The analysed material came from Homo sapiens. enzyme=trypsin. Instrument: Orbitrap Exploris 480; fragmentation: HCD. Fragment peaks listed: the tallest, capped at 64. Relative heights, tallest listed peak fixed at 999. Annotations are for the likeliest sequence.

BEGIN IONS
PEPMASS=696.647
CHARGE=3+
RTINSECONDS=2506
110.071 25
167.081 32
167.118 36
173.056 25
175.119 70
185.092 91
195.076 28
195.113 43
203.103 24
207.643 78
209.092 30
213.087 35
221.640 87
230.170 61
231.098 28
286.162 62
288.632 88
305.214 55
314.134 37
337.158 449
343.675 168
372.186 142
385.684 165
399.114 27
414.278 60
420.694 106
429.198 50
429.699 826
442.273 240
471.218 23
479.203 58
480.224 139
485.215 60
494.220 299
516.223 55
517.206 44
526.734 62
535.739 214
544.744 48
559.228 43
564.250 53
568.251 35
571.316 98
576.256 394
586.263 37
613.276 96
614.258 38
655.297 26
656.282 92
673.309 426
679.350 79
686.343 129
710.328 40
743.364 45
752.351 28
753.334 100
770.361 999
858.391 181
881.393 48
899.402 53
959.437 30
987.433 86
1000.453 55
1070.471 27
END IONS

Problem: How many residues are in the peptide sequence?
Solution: Peptide length = 16 residues.

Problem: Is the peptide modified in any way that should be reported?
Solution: Yes, the peptide has a TMTpro tag on the N-terminus and carbamidomethylation on C15.

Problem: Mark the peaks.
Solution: imm H (110.071), int PS-H2O (167.081), int PP-CO (167.118), int DG (173.056), y1 (175.119), int PS (185.092), int PP (195.113), int TT (203.103), b1++ (221.640), y4-H2O++ (231.098), b2++ (286.162), y5++ (288.632), intact tag (305.214), y6++ (337.158), b3++ (343.675), b4++ (372.186), y7++ (385.684), a1 (414.278), b5-H2O++ (420.694), int TTEP (429.198), b5++ (429.699), b1 (442.273), y4 (479.203), b6-H2O++ (485.215), b6++ (494.220), b7-H2O++ (535.739), b7++ (544.744), y5-NH3 (559.228), b2 (571.316), y5 (576.256), b8-H2O++ (586.263), y6-H2O (655.297), y6-NH3 (656.282), y6 (673.309), b3 (686.343), b4 (743.364), y7-H2O (752.351), y7-NH3 (753.334), y7 (770.361), b5 (858.391), y8-H2O (881.393), y8 (899.402), a6 (959.437), b6 (987.433), y9 (1000.453), b7-H2O (1070.471)

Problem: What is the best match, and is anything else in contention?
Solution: [TMTpro]-HEDGDETTEPPPSGC[Carbamidomethyl]R
Confidence: almost certain, 99%

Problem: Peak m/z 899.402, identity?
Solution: The peak at m/z 899.402 is the ion y8, which here means the last 8 residues (EPPPSGCR), charge 1+.

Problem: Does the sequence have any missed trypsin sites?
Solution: Zero missed sites.

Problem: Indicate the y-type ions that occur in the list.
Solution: y1, y4, y5, y6, y7, y8 and y9.

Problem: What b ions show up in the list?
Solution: b1, b2, b3, b4, b5, b6 and b7.